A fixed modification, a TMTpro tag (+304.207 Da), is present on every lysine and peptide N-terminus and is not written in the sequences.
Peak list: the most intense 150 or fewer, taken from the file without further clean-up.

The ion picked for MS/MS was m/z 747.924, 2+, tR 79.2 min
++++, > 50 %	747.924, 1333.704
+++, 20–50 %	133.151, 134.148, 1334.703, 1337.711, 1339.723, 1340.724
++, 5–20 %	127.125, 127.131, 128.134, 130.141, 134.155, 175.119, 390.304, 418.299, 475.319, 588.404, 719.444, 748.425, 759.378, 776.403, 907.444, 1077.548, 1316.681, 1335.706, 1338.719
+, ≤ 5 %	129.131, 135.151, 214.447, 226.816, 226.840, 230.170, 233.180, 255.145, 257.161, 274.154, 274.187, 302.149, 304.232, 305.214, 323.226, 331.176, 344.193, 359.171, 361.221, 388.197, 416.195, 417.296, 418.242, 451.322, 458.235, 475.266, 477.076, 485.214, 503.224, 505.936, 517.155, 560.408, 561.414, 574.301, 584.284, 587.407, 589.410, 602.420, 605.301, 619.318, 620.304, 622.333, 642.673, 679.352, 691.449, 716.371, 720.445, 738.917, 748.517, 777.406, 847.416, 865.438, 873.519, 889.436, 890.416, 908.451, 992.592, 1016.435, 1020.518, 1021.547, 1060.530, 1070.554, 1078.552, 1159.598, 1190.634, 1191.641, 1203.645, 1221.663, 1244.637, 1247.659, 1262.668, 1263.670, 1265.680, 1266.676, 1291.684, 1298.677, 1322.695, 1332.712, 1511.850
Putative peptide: LGIMPGFGGSVR - 99%
Monoisotopic mass: 1493.8349 Da
Share of listed intensity explained: 61%
Bonds covered: 11 of 11
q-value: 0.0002
Neutral mass: 1493.833 Da
Annotation: 127.125 reporter | 127.131 reporter | 128.134 reporter | 129.131 reporter | 130.141 reporter | 133.151 reporter | 134.148 reporter | 134.155 reporter | 135.151 reporter | 175.119 y(1) | 257.161 y(2)-17 | 274.187 y(2) | 302.149 internal PGF | 305.214 intact tag | 331.176 y(7)-18^2 | 344.193 y(3)-17 | 359.171 internal PGFG | 361.221 y(3) | 390.304 a(1) | 416.195 internal PGFGG | 418.242 y(4) | 418.299 b(1) | 458.235 y(5)-17 | 475.266 y(5) | 475.319 b(2) | 503.224 internal PGFGGS | 560.408 a(3) | 561.414 a(3) iso1 | 588.404 b(3) | 589.410 b(3) iso1 | 605.301 y(6)-17 | 622.333 y(6) | 679.352 y(7) | 691.449 a(4) | 719.444 b(4) | 720.445 b(4) iso1 | 738.917 prec-18^2 | 747.924 prec^2 | 748.425 prec^2 iso1 | 759.378 y(8)-17 | 776.403 y(8) | 777.406 y(8) iso1 | 873.519 b(6) | 889.436 y(9)-18 | 890.416 y(9)-17 | 907.444 y(9) | 908.451 y(9) iso1 | 1060.530 y(11)-17 | 1077.548 y(11) | 1078.552 y(11) iso1 | 1203.645 b(10)-18 | 1221.663 b(10)

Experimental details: For digestion, trypsin was used. Acquired on Orbitrap Fusion Lumos.